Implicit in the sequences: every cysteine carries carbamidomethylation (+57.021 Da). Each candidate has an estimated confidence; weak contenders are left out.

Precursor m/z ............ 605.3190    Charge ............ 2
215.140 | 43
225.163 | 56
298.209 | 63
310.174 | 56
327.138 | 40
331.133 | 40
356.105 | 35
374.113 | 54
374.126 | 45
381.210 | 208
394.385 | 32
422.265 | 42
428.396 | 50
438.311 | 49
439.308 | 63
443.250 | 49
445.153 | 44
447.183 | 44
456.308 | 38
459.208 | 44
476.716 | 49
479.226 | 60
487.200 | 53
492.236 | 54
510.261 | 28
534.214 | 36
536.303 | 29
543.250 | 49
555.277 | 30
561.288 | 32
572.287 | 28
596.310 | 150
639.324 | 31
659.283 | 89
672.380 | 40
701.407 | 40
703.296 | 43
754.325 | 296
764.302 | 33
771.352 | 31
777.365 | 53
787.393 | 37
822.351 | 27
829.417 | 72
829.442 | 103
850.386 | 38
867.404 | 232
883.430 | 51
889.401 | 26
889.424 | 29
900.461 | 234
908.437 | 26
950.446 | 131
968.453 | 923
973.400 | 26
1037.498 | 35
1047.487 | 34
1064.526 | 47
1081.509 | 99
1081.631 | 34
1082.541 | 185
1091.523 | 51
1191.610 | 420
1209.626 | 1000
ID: KLTLDEEAYK (prob. 99%)
Precursor mass error: -4.5 ppm; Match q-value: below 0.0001; Measured neutral mass: 1208.623 Da; Residues whose order the peaks leave open: K1-L2, D5-E6, Y9-K10
Ion assignments: [(215.140, "int LT"), (225.163, "b2-NH3"), (310.174, "y2"), (381.210, "y3"), (438.311, "b4-H2O"), (443.250, "int LTLD"), (445.153, "int DEEA"), (459.208, "int TLDE"), (487.200, "int LDEE"), (492.236, "y4-H2O"), (510.261, "y4"), (596.310, "precursor-H2O^2"), (754.325, "y6"), (829.417, "b7"), (850.386, "y7-NH3"), (867.404, "y7"), (883.430, "b8-NH3"), (900.461, "b8"), (950.446, "y8-H2O"), (968.453, "y8"), (1209.626, "precursor")]

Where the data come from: Organism(s): Bos taurus. Enzyme: trypsin. The instrument was timsTOF.